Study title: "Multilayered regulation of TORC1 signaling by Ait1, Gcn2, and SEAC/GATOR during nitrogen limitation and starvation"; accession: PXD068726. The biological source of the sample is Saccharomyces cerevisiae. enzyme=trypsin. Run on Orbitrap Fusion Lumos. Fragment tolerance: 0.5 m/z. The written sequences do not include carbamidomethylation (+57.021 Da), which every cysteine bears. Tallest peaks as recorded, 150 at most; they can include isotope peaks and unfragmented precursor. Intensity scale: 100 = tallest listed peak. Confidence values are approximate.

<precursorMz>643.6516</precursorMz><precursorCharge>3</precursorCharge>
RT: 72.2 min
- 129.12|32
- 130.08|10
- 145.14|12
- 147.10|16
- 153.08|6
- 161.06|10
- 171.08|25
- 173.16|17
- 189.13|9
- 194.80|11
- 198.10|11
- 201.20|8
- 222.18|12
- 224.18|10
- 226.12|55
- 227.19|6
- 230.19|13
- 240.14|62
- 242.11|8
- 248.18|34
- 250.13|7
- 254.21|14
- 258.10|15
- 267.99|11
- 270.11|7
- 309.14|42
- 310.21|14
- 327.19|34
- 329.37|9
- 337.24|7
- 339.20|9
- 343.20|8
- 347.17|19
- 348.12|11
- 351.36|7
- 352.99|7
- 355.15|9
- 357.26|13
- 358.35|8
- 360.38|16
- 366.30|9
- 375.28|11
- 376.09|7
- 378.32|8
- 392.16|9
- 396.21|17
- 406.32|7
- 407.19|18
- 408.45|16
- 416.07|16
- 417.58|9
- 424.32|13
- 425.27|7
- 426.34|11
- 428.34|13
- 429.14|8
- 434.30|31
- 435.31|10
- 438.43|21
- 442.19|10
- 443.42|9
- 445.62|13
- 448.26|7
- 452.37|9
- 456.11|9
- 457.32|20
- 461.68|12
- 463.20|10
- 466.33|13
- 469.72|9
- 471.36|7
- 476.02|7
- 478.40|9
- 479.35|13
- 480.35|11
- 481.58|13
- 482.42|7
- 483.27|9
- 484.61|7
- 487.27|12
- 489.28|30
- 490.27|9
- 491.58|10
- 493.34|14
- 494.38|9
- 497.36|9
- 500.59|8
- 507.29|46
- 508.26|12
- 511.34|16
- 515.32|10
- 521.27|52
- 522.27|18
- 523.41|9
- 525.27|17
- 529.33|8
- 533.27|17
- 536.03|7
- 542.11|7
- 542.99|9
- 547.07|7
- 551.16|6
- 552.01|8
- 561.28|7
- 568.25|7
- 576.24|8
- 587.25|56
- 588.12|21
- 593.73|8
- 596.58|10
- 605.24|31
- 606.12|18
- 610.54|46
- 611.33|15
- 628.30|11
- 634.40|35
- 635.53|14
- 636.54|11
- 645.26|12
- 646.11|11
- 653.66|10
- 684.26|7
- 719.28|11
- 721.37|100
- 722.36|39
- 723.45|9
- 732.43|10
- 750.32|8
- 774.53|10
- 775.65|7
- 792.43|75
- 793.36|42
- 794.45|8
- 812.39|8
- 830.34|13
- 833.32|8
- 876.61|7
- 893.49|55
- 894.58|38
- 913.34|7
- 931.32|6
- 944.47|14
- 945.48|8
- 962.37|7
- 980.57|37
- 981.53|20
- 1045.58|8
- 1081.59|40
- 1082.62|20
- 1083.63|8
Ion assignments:
mz,ion
147.10,y1 +K
248.18,y2 +T
347.17,y3 +V
434.30,y4 +S
521.27,y5 +S
634.40,y6 +L
721.37,y7 +S
792.43,y8 +A
893.49,y9 +T
980.57,y10 +S
1081.59,y11 +T
258.10,b2 +EK
129.12,y1-H2O
240.14,b2-H2O
327.19,b3-H3PO4
407.19,b3-H2O
525.27,b5-H3PO4
830.34,b7-H2O
931.32,b8-H2O
426.34,b8-H3PO4++
469.72,b9-H3PO4++
230.19,a2 or y2-H2O
435.31,y4 isotope
635.53,y6 isotope
722.36,y7 isotope
793.36,y8 isotope
894.58,y9 isotope
981.53,y10 isotope
1082.62,y11 isotope
Suggested sequence: EKS[+79.9663]PTPQTSTASLSSVTK [moderate] or EKSPT[+79.9663]PQTSTASLSSVTK [very low]
The site of the modification is ambiguous.